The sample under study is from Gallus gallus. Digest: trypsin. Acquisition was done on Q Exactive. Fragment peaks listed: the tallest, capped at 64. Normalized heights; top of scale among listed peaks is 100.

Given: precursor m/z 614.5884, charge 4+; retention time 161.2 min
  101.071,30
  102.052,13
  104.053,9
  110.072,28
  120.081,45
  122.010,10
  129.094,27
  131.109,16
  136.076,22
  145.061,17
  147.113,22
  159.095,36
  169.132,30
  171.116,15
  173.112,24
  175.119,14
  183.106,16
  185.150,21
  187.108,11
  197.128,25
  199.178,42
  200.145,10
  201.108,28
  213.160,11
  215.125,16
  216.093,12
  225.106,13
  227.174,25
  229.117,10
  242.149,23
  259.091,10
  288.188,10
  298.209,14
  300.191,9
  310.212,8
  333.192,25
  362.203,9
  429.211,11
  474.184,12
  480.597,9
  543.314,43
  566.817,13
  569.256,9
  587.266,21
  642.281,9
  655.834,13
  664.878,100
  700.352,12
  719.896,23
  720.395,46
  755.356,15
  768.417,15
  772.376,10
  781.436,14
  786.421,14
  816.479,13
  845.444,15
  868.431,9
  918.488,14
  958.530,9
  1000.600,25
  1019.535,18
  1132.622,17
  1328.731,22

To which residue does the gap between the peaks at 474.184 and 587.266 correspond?
Delta = 113.082; match: leucine or isoleucine (L/I) (residue mass 113.084).

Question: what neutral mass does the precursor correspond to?
2454.324 Da, from (m/z − 1.00728) × 4.

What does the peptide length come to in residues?
Residue count: 22.

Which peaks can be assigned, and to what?
147.11 y1 +K, 333.19 y2 +W, 781.44 y6, 918.49 y7 +H, 1019.54 y8 +T, 1132.62 y9 +L, 566.82 y9++, 664.88 y11++ +PV, 145.06 b2 +SG, 474.18 b5 +AEE, 587.27 b6 +L, 700.35 b7 +L, 719.90 y12-H2O++, 720.40 y12-NH3++, 569.26 b6-H2O, 300.19 internal LSV, 310.21 internal PVL, 101.07 Imm-Q, 110.07 Imm-H

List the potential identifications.
SGAEELLSVIQPVLTHTHPLWK (secure)

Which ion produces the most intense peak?
You are looking at y11++ at m/z 664.878, which corresponds to the last 11 residues (PVLTHTHPLWK), charge 2+.

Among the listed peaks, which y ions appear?
y1, y2, y6, y7, y8, y9 and y11.

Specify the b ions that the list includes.
b2, b5, b6 and b7.

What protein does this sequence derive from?
Torsin family 4 member A (TOR4A, F1NLT2), residues 443 to 464.